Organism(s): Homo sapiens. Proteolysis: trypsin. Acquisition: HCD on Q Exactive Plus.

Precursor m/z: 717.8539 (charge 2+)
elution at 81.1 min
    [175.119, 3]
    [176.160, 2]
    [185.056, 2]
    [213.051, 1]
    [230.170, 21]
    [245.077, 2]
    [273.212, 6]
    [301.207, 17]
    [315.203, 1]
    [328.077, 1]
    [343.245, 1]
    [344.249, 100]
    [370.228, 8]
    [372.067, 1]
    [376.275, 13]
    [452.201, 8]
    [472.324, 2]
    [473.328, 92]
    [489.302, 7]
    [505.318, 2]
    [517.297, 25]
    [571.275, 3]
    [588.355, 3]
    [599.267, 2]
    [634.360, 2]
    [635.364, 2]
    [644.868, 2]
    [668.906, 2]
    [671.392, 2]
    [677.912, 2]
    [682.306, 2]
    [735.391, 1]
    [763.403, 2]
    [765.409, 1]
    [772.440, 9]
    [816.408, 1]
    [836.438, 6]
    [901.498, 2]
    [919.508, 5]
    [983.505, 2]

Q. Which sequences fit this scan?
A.
- (+229.16)-AC(+47.98)FTM(+15.99)DPK(+229.16) | high

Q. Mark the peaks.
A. 376.275 = y1; 473.328 = y2; 588.355 = y3; 735.391 = y4; 836.438 = y5; 983.505 = y6; 301.207 = b1; 452.201 = b2; 599.267 = b3; 671.392 = y4-CH4SO; 772.440 = y5-CH4SO; 919.508 = y6-CH4SO; 682.306 = b4-H2O; 273.212 = a1; 571.275 = a3; 230.170 = cleaved tag

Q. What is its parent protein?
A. Valine--tRNA ligase (VARS1, P26640), residues 443 to 450.

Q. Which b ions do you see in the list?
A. b1, b2 and b3.